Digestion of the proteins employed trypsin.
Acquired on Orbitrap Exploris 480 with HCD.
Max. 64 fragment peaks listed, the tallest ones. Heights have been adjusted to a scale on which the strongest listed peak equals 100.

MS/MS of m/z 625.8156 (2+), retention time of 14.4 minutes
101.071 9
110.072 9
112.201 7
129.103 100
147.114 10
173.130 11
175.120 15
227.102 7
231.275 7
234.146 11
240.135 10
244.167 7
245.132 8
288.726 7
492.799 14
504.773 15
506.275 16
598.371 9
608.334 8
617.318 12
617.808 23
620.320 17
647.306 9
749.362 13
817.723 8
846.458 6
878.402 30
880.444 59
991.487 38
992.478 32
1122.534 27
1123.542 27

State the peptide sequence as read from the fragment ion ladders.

The precursor's neutral mass is 1249.617 Da, given m/z 625.8156 and charge 2+.

y ladder as read from the C-terminus, with water plus a proton (19.018) as the base:
y1 175.120: +156.102 = R
y ion 506.275: +331.155 = a gap, left open
y ion 620.320: +114.045 = N
y ion 749.362: +129.042 = E
y ion 878.402: +129.040 = E
y ion 991.487: +113.085 = L/I
y ion 1122.534: +131.047 = M
MH+ exceeds the last y ion by 128.09, corresponding to K

Result: KMLEEN(331.155 Da)R, incomplete where a mass is shown. I and L are not distinguished.

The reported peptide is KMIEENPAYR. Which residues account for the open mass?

PAY weighs 331.153, for the gap of 331.155.
The whole peptide comes to 1249.613 Da, against 1249.617 measured.

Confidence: 0.99
Ions assigned:
175.120: y1
506.275: y4
620.320: y5
749.362: y6
878.402: y7
991.487: y8
1122.534: y9
1123.542: y9 13C